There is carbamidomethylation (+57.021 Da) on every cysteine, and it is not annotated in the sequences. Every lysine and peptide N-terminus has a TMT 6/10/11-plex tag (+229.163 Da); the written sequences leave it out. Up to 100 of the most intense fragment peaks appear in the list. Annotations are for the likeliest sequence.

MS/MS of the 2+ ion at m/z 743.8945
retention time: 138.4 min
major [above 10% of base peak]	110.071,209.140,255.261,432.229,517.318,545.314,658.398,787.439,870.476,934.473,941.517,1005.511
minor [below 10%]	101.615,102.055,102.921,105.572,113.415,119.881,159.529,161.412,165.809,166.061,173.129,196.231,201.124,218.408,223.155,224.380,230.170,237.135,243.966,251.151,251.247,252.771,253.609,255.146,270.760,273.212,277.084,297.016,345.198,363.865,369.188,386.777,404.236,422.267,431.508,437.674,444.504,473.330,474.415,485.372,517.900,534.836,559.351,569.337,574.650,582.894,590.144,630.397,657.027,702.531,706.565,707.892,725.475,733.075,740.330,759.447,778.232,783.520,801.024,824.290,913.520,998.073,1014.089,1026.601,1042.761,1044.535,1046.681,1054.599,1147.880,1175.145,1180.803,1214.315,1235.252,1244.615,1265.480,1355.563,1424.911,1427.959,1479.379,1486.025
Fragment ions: 369.188 -> y3, 345.198 -> b1, 432.229 -> b2, 545.314 -> b3, 658.398 -> b4, 787.439 -> b5, 934.473 -> b6, 1005.511 -> b7, 870.476 -> b6-64, 941.517 -> b7-64, 1054.599 -> b8-64, 404.236 -> a2, 517.318 -> a3, 759.447 -> a5, 173.129 -> internal SI-28, 201.124 -> internal SI, 209.140 -> internal HV-28, 223.155 -> internal LH-28, 237.135 -> internal HV, 251.151 -> internal LH, 277.084 -> internal EM[Oxidation], 102.055 -> Imm-E, 110.071 -> Imm-H, 230.170 -> tag ion
Candidate: DSILEM[Oxidation]ALHVN
Probability correct: 99%
Monoisotopic mass: 1485.7700 Da
Bond coverage: 8 of 10
Precursor neutral mass: 1485.774 Da
Cleavage: one end was not made by the enzyme

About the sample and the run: The sample originates from Mytilus galloprovincialis. The peptides come from proteins digested with trypsin. Which instrument? LTQ Orbitrap Elite.